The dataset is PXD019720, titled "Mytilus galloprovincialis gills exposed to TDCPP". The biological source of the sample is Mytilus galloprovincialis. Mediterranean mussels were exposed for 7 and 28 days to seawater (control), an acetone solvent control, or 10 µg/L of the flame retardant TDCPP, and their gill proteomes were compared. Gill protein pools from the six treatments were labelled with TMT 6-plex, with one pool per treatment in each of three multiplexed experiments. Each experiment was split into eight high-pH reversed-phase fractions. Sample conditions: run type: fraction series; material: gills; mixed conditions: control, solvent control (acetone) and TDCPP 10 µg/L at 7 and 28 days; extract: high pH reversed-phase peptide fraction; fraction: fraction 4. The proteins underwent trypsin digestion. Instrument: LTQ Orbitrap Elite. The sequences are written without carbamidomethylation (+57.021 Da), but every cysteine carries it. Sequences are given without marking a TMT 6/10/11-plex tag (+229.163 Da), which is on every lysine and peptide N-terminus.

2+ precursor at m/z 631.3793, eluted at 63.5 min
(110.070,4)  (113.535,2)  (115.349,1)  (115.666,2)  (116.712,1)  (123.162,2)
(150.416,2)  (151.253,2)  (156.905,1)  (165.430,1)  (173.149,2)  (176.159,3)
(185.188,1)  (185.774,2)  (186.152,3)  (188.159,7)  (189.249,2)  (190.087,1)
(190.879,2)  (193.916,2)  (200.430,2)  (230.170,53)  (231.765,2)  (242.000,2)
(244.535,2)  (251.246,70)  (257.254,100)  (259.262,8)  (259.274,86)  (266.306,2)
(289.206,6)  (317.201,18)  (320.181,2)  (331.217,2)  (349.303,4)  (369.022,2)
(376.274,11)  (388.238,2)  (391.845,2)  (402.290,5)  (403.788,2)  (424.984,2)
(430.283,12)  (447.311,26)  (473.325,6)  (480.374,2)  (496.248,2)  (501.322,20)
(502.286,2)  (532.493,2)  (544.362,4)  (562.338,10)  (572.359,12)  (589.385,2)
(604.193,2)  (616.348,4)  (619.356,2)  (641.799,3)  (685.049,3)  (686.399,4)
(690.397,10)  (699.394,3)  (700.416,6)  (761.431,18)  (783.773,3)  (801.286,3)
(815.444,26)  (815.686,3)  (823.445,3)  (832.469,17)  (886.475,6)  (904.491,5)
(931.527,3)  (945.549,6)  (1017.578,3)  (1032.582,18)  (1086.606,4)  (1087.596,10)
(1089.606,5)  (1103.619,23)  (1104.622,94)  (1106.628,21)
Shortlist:
1. SLAAQDAK (0.99)
Formula: C49[13C]8H98N12[15N]2O17
Monoisotopic mass: 1260.7443 Da
Precursor mass error: -0.2 ppm
Matched intensity: 33%
Backbone bonds with an ion: 7 of 7
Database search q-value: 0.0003
From protein: Mitochondrial pyruvate carrier (MGAL_10B087228, A0A8B6C3D2)
Residues: 112-119
Taxon: Mytilus galloprovincialis
Precursor neutral mass: 1260.744 Da
Order not fixed by the main ion series: none
Fragment ions:
376.274  y1
447.311  y2
562.338  y3
690.397  y4
761.431  y5
832.469  y6
945.549  y7
317.201  b1
430.283  b2
501.322  b3
572.359  b4
700.416  b5
815.444  b6
886.475  b7
289.206  a1
402.290  a2
473.325  a3
544.362  a4
230.170  cleaved tag